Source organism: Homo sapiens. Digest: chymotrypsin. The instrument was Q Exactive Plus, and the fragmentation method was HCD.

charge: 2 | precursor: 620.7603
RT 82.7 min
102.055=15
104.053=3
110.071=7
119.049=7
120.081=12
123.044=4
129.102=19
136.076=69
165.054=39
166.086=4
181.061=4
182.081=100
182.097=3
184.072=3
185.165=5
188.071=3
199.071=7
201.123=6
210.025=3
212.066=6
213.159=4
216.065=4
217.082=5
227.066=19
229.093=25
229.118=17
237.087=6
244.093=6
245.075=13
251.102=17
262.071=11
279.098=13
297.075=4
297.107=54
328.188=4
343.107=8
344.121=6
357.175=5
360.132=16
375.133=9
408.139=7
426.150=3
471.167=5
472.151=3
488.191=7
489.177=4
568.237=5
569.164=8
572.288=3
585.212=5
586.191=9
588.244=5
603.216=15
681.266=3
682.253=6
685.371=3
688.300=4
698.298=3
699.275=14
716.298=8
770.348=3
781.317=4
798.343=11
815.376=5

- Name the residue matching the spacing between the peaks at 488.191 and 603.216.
  Measured gap 115.025 versus residue mass 115.027: a match to aspartate (D).

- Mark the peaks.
  182.081 = y1, 136.076 = immonium Y, 297.107 = y2, 229.093 = b2, 227.066 = internal-ED-18, 229.118 = internal-DL, 360.132 = b3, 603.216 = b5, 102.055 = immonium E, 699.275 = b6-17, 279.098 = y2-18, 245.075 = internal-ED, 798.343 = b7-17, 586.191 = b5-17, 375.133 = internal-MQD, 716.298 = b6, 343.107 = b3-17, 408.139 = y3-18, 488.191 = b4, 201.123 = internal-DL-28, 212.066 = b2-17, 244.093 = internal-QD, 357.175 = internal-QDL, 585.212 = b5-18, 217.082 = internal-ED-28, 185.165 = internal-LV-28, 471.167 = b4-17, 815.376 = b7, 489.177 = internal-NMQD, 213.159 = internal-LV, 328.188 = internal-DLV, 426.150 = y3, 104.053 = immonium M, 698.298 = b6-18

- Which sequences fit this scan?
  * NNMQDLVEDY, confident

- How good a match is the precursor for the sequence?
  Against the calculated m/z of 620.7612, the error is -1.4 ppm.

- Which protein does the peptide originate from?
  Keratin, type II cytoskeletal 2 epidermal (KRT2, P35908), residues 255 to 264.